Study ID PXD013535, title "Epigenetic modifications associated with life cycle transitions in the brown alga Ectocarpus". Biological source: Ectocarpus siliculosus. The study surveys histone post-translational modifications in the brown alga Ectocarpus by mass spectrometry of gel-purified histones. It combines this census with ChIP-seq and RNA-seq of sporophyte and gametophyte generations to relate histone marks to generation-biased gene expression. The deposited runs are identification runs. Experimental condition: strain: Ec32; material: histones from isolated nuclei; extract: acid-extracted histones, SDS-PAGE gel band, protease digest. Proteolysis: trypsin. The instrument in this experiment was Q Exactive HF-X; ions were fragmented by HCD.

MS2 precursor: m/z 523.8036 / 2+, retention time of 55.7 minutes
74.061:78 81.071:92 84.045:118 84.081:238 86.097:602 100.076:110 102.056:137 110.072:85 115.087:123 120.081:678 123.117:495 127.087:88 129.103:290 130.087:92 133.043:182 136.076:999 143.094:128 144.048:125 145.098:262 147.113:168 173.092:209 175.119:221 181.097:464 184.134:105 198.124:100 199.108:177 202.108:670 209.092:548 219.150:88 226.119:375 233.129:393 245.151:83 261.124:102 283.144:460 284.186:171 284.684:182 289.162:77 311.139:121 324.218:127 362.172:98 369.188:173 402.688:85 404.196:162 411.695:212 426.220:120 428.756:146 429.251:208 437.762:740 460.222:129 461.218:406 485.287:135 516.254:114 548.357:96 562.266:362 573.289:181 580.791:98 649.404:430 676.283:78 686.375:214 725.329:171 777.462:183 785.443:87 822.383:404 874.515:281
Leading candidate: ATPQTLFLR
Confidence: 99%
Runners-up: none close
Chemical formula: C48H79N13O13 | Theoretical neutral mass: 1045.5920 Da | Matched intensity: 28% | Cleavages seen: 5 of 8 | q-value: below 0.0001 | From protein: Acetyl-CoA carboxylase, partial (ACC, D7FZG6) | Protein positions: 156-164 | Species: Ectocarpus siliculosus | Measured neutral mass: 1045.593 Da | Order taken from the database: A1-T2, L6-L8
Fragment matches: 74.061 -> imm(T), 84.045 -> imm(Q-NH3), 86.097 -> imm(L/I), 120.081 -> imm(F), 145.098 -> a2, 173.092 -> b2, 175.119 -> y1, 428.756 -> y7-H2O(2+), 429.251 -> y7-NH3(2+), 437.762 -> y7(2+), 548.357 -> y4, 649.404 -> y5, 777.462 -> y6, 874.515 -> y7